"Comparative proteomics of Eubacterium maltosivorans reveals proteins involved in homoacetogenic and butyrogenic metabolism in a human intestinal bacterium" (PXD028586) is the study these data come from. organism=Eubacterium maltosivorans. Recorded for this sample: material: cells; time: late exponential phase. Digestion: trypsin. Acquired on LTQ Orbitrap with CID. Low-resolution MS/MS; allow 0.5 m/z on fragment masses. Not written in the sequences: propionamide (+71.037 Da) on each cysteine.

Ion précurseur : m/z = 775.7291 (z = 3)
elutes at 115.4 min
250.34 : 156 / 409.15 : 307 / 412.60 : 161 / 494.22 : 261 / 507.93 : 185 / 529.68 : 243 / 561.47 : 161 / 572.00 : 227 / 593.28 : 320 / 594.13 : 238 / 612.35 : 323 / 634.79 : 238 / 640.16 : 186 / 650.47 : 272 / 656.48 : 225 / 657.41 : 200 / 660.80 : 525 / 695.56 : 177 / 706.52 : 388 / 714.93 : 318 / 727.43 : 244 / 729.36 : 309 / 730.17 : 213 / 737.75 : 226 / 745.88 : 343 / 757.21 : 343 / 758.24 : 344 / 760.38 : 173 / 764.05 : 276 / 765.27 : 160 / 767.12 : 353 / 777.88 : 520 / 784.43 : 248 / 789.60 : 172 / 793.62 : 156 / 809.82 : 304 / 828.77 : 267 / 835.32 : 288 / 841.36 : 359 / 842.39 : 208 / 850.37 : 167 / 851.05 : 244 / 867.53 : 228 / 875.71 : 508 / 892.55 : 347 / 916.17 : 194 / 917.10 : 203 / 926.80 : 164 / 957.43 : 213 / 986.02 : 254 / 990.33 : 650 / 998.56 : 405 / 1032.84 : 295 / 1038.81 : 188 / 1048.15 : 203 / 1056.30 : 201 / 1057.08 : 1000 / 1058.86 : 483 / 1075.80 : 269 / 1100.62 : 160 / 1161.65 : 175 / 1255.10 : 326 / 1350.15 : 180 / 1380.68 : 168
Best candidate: VIAQDEKPGLYLYELVM(+15.99)DGR
Reliability: 0.99
Could also be: nothing close
Mods: oxidation on M17; Chemical formula: C104H165N25O33S; Precursor error: -2.9 ppm; Matched intensity: 25%; Bonds covered: 10 of 19
Annotation: 494.22 (y4), 593.28 (y5), 656.48 (b6), 706.52 (y6), 745.88 (b13(2+)), 784.43 (b7), 835.32 (y7), 957.43 (y16(2+)), 990.33 (b17(2+)), 998.56 (y8), 1038.81 (b18-H2O(2+)), 1057.08 (y18(2+))